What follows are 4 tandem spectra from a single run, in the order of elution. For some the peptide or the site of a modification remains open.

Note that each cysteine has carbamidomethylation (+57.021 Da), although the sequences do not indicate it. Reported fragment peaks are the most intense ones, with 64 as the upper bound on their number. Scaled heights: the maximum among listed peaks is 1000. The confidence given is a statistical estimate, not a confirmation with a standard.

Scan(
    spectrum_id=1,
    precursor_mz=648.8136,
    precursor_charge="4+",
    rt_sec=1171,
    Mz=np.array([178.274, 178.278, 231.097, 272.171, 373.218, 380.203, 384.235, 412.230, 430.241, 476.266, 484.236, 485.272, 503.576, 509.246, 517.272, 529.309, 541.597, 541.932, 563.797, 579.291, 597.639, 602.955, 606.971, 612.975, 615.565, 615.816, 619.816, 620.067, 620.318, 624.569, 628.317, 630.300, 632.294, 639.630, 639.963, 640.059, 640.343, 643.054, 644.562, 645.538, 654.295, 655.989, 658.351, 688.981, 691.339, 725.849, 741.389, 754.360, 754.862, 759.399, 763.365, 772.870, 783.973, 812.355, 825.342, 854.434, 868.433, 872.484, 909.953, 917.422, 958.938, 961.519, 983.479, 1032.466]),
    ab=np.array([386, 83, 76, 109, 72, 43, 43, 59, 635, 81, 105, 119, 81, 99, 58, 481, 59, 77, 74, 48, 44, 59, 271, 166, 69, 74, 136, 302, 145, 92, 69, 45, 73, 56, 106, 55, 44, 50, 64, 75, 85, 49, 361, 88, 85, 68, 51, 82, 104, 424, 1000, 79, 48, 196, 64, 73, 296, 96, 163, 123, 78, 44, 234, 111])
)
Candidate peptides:
  RREHLHAPEEGS(ph)SGPLTEVGTPR: 90%
  RREHLHAPEEGSS(ph)GPLTEVGTPR: 10%
The peaks do not settle the modification site.
Mods: phosphorylation on S12
Calculated monoisotopic mass: 2591.2242 Da
Error: +0.4 ppm
Bonds covered: 10 of 22
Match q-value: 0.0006
Protein's organism: Saccharomyces cerevisiae
Peak identities, assuming the first: y2 = 272.171 | y3 = 373.218 | y4 = 430.241 | y5 = 529.309 | y6 = 658.351 | y7 = 759.399 | y7²⁺ = 380.203 | y8 = 872.484 | y9²⁺ = 485.272 | b9²⁺ = 563.797 | b10²⁺ = 628.317 | b14²⁺ = 812.355 | b16²⁺ = 917.422 | b18²⁺ = 1032.466 | y4-H2O = 412.230 | y6-H2O = 640.343 | y7-H2O = 741.389 | y9-H2O²⁺ = 476.266 | y13-H3PO4²⁺ = 620.318 | b12-H3PO4²⁺ = 691.339 | b14-H3PO4²⁺ = 763.365 | b16-H3PO4²⁺ = 868.433 | b17-H2O²⁺ = 958.938 | b18-H3PO4²⁺ = 983.479 | p-NH3⁴⁺ = 644.562 | internal TE = 231.097

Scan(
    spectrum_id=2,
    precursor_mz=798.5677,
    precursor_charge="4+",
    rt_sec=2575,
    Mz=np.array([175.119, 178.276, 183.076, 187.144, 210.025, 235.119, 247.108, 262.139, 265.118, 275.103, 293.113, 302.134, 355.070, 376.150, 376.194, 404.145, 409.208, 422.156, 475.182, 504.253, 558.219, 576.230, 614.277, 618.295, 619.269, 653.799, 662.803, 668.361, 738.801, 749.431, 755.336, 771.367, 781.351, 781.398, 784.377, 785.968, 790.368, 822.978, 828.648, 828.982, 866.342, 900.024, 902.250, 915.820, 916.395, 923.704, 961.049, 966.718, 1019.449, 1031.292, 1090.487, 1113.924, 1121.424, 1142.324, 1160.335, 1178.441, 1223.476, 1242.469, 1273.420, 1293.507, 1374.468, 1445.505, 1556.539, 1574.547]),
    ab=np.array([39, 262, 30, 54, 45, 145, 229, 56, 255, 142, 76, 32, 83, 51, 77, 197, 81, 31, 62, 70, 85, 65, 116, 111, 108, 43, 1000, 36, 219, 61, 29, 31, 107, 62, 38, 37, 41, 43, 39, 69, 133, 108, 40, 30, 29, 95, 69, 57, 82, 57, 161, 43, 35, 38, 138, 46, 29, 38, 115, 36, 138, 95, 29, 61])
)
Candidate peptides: no peptide assigned

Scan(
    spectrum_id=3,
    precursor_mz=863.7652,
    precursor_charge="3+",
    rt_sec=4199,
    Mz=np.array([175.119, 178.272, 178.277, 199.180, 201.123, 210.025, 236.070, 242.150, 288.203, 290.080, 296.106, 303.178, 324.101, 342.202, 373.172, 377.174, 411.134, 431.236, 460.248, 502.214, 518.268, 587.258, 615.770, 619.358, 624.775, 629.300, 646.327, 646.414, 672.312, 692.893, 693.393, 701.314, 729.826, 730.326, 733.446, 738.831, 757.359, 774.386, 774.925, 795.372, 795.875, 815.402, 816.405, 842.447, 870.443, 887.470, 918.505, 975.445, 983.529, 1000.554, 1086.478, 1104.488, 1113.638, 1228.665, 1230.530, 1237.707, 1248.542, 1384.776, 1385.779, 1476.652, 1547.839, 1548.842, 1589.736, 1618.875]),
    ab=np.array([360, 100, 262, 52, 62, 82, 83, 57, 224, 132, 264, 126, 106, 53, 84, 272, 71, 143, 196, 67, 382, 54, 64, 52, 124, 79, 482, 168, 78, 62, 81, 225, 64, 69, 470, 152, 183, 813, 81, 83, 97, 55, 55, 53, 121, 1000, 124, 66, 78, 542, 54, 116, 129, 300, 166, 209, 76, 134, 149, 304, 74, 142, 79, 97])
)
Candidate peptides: unassigned

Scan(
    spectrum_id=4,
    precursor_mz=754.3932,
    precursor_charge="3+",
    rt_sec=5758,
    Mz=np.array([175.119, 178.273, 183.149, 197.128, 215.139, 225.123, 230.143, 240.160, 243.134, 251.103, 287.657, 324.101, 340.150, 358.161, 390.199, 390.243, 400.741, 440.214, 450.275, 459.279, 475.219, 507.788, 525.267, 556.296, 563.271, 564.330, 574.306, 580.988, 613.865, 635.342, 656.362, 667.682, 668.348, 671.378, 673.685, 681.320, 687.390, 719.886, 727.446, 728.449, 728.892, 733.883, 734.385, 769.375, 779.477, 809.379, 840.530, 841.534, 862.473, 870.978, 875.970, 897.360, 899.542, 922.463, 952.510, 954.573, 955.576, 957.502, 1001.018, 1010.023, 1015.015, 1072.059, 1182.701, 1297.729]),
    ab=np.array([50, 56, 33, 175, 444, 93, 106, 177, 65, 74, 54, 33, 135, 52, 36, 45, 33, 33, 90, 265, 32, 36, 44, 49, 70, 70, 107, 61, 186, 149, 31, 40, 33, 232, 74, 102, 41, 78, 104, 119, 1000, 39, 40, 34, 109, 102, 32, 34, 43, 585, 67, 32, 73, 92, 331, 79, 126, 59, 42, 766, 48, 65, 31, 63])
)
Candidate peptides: unknown

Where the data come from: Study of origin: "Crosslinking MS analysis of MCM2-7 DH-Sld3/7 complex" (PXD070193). Organism(s): Saccharomyces cerevisiae. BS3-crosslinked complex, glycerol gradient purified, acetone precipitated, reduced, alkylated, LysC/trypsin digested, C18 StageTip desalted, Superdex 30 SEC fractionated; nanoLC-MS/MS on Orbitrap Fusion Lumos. Sample details: run type: fraction series; material: purified MCM2-7 double hexamer-Sld3/Sld7 protein complex; treatment: BS3 crosslinking; dose: 5 mM BS3; extract: tryptic peptides, size exclusion enriched crosslinked peptides; fraction: SEC fraction 8. Enzyme: trypsin. Measurements were performed with Orbitrap Fusion Lumos as the instrument.